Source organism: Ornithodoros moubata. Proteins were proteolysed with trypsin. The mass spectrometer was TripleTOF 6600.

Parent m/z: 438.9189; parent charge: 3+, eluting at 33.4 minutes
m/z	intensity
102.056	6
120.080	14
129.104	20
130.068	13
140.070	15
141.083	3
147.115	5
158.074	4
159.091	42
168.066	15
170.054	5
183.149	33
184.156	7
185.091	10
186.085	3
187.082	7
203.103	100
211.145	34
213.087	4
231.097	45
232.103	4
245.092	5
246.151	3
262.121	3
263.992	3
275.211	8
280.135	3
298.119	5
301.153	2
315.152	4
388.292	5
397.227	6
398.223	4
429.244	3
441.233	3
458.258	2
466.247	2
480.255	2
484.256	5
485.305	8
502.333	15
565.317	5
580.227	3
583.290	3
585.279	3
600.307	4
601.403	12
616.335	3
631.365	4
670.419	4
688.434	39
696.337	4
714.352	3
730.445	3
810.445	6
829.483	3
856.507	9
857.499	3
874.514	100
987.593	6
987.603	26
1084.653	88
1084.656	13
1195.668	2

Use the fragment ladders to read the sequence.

The precursor is at m/z 438.9189, its charge is 3+, and its neutral mass is 1313.735 Da.

y ions: C-terminus first, starting mass water plus a proton (19.018):
y1 147.115: +128.097 = K
y2 275.211: +128.096 = K
y3 388.292: +113.081 = L/I
y4 502.333: +114.041 = N
y5 601.403: +99.070 = V
y6 688.434: +87.031 = S
y7 874.514: +186.080 = W
y8 987.603: +113.089 = L/I
y9 1084.653: +97.050 = P
Step from the final y ion to the whole peptide (MH+): 230.09 = a gap that could be E + T, or M + V

From the N-terminus, the b series, with one proton (1.007) as its origin:
b2 231.097: +230.090 = a gap that could be E + T, or M + V
b4 441.233: +210.136 = a gap that could be L/I + P
b6 714.352: +273.119 = a gap that could be C(+57.02) + L/I, or S + W

Combined: [gap 230.090]PLWSVNLKK. These steps give only the mass of each gap. I and L are not distinguished.

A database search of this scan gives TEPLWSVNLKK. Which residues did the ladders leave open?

230.090 = TE (calculated 230.090)
Whole peptide: calculated 1313.734 Da, measured 1313.735.

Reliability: 99%
Identified fragments: imm(E) (102.06) | y1 (147.12) | imm(W) (159.09) | internal PL-CO (183.15) | a2 (203.10) | internal PL (211.15) | b2-H2O (213.09) | b2 (231.10) | b2 M+1 (232.10) | y2 (275.21) | internal SVN (301.15) | y3 (388.29) | y7-NH3(2+) (429.24) | b4 (441.23) | internal PLWS (484.26) | y4-NH3 (485.31) | y4 (502.33) | y5 (601.40) | y6-H2O (670.42) | y6 (688.43) | b6-H2O (696.34) | b6 (714.35) | y7-H2O (856.51) | y7-NH3 (857.50) | y7 (874.51) | y8 (987.60) | y9 (1084.65) | y10-H2O (1195.67)